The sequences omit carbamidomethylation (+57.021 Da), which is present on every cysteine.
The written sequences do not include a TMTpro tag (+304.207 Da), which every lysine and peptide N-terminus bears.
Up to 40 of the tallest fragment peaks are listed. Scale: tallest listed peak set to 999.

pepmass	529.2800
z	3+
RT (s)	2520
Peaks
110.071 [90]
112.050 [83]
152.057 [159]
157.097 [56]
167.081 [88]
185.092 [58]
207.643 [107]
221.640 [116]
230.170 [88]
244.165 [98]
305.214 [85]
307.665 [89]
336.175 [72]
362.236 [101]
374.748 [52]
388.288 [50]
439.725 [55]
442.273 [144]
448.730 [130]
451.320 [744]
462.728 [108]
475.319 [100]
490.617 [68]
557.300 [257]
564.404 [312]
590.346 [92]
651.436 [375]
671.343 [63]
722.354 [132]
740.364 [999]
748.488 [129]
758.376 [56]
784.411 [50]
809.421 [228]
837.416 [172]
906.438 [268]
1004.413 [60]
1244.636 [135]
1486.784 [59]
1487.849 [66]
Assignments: 740.364 b5-H3PO4 | 451.320 y1 | 651.436 y3 | 564.404 y2 | 557.300 b2 | 837.416 b6-H3PO4 | 442.273 b1 | 748.488 y4 | 221.640 b1²⁺ | 462.728 b7-H3PO4²⁺ | 110.071 Imm-H | 307.665 b3²⁺ | 167.081 internal PS-H2O | 305.214 tag ion | 336.175 b4²⁺ | 671.343 b4 | 1004.413 b7-H2O | 185.092 internal PS | 157.097 internal PS-CO | 374.748 y4²⁺
ID: HDGGS(ph)PSIK - very strong, 99%
PTMs: phosphorylation on S5
Chemical formula: C53[13C]14H111N14[15N]4O23P
Precursor error: +1.5 ppm
Matched intensity: 66%
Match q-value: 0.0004
Protein: Mediator of RNA polymerase II transcription subunit 1 (Med1, D3ZRN2)
Organism: Rattus norvegicus
Neutral mass: 1584.818 Da
Stretches of unproven order: none

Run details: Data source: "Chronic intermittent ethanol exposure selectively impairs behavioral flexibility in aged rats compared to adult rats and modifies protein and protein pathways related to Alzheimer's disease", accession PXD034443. The sample derives from Rattus norvegicus. Experimental condition: material: hippocampus; time: young adult (8 weeks old at start); extract: phosphopeptide enrichment; tmt mix: ethanol gavage and water gavage rats; fraction: 10. Proteins were digested with trypsin. Data were collected on Q Exactive HF.